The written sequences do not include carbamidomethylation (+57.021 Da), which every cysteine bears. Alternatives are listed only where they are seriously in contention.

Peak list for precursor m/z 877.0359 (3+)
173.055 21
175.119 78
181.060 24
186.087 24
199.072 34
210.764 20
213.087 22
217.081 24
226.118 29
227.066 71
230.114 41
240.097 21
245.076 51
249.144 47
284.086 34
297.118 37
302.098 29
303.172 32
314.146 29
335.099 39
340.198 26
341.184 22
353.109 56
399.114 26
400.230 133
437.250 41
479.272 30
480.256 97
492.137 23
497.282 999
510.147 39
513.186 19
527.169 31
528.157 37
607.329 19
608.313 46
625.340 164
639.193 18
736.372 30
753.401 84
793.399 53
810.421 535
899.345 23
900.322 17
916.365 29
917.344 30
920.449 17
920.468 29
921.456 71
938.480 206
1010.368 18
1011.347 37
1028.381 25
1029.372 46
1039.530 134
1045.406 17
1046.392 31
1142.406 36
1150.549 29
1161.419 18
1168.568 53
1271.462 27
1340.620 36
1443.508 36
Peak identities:
m/z 175.119: y1 +R
m/z 400.230: y3 +PQ
m/z 497.282: y4 +P
m/z 249.144: y4++
m/z 625.340: y5 +Q
m/z 753.401: y6 +Q
m/z 810.421: y7 +G
m/z 938.480: y8 +Q
m/z 1039.530: y9 +T
m/z 1168.568: y10 +E
m/z 1340.620: y12 +GD
m/z 245.076: b2 +ED
m/z 302.098: b3 +G
m/z 917.344: b8
m/z 1046.392: b9 +E
m/z 1161.419: b10 +N(+0.98)
m/z 479.272: y4-H2O
m/z 480.256: y4-NH3
m/z 608.313: y5-NH3
m/z 736.372: y6-NH3
m/z 793.399: y7-NH3
m/z 921.456: y8-NH3
m/z 1150.549: y10-H2O
m/z 227.066: b2-H2O
m/z 284.086: b3-H2O
m/z 399.114: b4-NH3
m/z 527.169: b5-H2O
m/z 528.157: b5-NH3
m/z 899.345: b8-H2O
m/z 900.322: b8-NH3
m/z 1028.381: b9-H2O
m/z 1029.372: b9-NH3
m/z 1271.462: b11-H2O
m/z 1443.508: b13-H2O
m/z 217.081: a2
m/z 173.055: DG internal
m/z 186.087: QG internal
m/z 226.118: QP internal
m/z 230.114: TQ internal
m/z 314.146: QGQ internal
ID: EDGNEEDKEN(+0.98)QGDETQGQQPPQR
P(correct): 0.85
Not ruled out: none in contention
Formula: C102H157N33O49 | Monoisotopic mass: 2628.0808 Da | Precursor error: +1.9 ppm | Cleavages seen: 15 of 22 | Measured neutral mass: 2628.086 Da | Residues whose order the peaks leave open: E1-D2, N4-K8, G12-D13, P21-Q22

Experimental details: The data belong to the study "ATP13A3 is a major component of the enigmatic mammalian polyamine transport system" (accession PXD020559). Derived from Cricetulus griseus. Experimental condition: strain: CHO cells; material: cells; extract: membrane fraction. Digestion enzyme: trypsin. The experiment used Q Exactive HF as its mass spectrometer. Peaks come from MaxQuant's processed lists, in which most multiply charged fragments are given as 1+.